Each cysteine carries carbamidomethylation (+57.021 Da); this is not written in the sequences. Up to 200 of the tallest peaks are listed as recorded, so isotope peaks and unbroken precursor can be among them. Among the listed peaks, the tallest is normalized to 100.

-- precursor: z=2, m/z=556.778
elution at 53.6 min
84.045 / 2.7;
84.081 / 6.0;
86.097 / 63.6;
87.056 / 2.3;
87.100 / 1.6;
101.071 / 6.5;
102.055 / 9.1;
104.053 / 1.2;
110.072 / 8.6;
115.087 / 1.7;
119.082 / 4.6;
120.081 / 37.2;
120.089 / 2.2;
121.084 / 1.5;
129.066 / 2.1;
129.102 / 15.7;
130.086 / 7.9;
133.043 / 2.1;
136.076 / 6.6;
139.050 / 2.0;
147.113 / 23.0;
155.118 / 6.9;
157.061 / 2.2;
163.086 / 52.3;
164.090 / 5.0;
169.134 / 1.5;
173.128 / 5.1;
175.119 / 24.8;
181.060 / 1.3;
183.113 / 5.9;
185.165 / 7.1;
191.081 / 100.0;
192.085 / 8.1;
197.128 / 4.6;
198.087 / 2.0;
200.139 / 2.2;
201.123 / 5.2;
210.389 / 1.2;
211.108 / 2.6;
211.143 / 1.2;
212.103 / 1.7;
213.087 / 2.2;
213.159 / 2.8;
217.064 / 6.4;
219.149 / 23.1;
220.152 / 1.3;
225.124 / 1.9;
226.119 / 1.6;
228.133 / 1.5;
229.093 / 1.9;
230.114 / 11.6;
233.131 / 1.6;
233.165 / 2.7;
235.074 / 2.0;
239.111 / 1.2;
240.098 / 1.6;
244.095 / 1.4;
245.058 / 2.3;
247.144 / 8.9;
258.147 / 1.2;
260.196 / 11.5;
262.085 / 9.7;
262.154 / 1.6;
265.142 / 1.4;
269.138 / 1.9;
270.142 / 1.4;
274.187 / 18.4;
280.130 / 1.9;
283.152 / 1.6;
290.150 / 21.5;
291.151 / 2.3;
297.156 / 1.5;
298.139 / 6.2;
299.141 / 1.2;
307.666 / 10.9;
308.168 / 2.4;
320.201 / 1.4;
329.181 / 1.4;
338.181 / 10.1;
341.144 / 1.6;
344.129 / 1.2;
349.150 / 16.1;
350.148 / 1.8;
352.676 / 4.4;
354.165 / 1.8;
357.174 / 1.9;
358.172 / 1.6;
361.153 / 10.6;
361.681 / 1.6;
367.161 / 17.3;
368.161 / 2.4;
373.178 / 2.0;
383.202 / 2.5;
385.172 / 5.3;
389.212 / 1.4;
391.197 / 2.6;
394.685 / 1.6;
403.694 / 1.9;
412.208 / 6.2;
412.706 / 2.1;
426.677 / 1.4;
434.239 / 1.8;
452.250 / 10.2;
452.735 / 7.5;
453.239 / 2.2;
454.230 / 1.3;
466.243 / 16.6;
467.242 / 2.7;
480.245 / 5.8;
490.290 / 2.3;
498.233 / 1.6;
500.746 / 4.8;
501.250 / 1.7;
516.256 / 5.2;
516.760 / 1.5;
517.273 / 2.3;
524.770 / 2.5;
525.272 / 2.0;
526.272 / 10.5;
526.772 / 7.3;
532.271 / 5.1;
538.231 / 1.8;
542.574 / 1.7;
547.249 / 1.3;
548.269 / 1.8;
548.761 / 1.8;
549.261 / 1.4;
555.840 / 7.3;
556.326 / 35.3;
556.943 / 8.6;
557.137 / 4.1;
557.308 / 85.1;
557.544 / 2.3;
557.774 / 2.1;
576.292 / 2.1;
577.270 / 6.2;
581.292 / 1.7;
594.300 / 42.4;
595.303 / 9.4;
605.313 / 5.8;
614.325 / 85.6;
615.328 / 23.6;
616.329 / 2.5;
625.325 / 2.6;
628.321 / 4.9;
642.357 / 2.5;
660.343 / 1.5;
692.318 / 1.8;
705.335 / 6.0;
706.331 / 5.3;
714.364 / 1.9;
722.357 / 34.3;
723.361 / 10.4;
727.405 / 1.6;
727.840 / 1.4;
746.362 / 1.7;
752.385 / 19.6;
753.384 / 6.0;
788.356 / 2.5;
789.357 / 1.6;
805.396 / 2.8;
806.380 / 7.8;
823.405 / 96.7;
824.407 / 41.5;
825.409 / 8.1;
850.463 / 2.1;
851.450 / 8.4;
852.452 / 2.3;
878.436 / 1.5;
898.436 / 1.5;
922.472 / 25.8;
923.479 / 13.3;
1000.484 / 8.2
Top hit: (+43.01)-FVTQQQYR, probability 0.99
Share of listed intensity explained: 45% | Backbone bonds with an ion: 7 of 7 | Source protein: E3 SUMO-protein ligase ZNF451 (ZNF451, Q9Y4E5)
Matched peaks: 175.119: y1, 338.181: y2, 466.243: y3, 594.300: y4, 722.357: y5, 361.681: y5(2+), 823.405: y6, 412.208: y6(2+), 922.472: y7, 191.081: b1, 290.150: b2, 391.197: b3, 576.292: y4-H2O, 577.270: y4-NH3, 705.335: y5-NH3, 805.396: y6-H2O, 806.380: y6-NH3, 403.694: y6-NH3(2+), 452.735: y7-H2O(2+), 163.086: a1, 262.154: a2, 548.269: precursor-NH3(2+), 173.128: int VT-CO, 183.113: int VT-H2O, 201.123: int VT, 212.103: int TQ-H2O, 230.114: int TQ, 329.181: int VTQ, 358.172: int TQQ, 84.045: immonium Q-NH3, 101.071: immonium Q, 120.081: immonium F, 136.076: immonium Y, 121.084: immonium F iso1, 164.090: a1 iso1, 192.085: b1 iso1, 291.151: b2 iso1, 412.706: y6(2+) iso1, 453.239: y7-H2O(2+) iso1, 467.242: y3 iso1, 595.303: y4 iso1, 723.361: y5 iso1, 824.407: y6 iso1, 825.409: y6 iso2, 923.479: y7 iso1

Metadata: The origin of the sample is Homo sapiens. Conditions of this sample: strain: U2OS; treatment: hydroxyurea; time: 2 h; extract: His10-SUMO-2 conjugate purification (denaturing). Proteins were proteolysed with trypsin. Fragmentation: HCD.